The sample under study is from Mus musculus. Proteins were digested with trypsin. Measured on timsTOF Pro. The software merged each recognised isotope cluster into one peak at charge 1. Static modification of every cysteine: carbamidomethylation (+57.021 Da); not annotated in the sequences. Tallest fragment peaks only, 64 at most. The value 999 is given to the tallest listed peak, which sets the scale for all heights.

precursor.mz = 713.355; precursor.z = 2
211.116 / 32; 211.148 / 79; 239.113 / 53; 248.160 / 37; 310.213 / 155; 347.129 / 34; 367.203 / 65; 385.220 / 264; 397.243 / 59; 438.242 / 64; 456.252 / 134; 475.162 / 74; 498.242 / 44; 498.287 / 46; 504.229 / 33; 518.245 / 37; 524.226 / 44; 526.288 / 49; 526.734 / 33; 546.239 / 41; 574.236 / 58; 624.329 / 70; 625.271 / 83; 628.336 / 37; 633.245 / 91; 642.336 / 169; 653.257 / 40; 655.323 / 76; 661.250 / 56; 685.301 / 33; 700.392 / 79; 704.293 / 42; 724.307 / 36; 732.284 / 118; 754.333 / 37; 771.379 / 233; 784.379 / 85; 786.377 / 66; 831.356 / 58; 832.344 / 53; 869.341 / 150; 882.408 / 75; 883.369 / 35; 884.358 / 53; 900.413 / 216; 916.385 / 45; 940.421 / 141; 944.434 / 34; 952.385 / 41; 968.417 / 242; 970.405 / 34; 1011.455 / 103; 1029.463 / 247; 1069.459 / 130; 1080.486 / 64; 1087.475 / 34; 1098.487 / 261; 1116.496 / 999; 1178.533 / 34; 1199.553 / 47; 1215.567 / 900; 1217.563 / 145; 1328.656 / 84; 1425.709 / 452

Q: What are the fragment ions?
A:
mz,ion
248.160,y2 +TK
385.220,y3 +H
456.252,y4 +A
642.336,y5 +W
771.379,y6 +E
900.413,y7 +E
1029.463,y8 +E
1116.496,y9 +S
1215.567,y10 +V
1328.656,y11 +I
211.148,b2 +PI
310.213,b3 +V
397.243,b4 +S
526.288,b5 +E
655.323,b6 +E
784.379,b7 +E
1178.533,b10 +WAH
367.203,y3-H2O
438.242,y4-H2O
624.329,y5-H2O
882.408,y7-H2O
1011.455,y8-H2O
1098.487,y9-H2O
1425.709,parent
239.113,int(HT)
524.226,int(EWAH)

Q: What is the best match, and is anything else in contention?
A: PIVSEEEWAHTK (very strong, 99%)

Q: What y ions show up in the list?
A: y2, y3, y4, y5, y6, y7, y8, y9, y10 and y11.

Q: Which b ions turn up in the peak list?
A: b2, b3, b4, b5, b6, b7 and b10.

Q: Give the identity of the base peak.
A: m/z 1116.496 is labelled y9, which refers to the last 9 residues (SEEEWAHTK), charge 1+.

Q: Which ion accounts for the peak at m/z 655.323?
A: Assignment for m/z 655.323: b6, i.e. the first 6 residues (PIVSEE), charge 1+.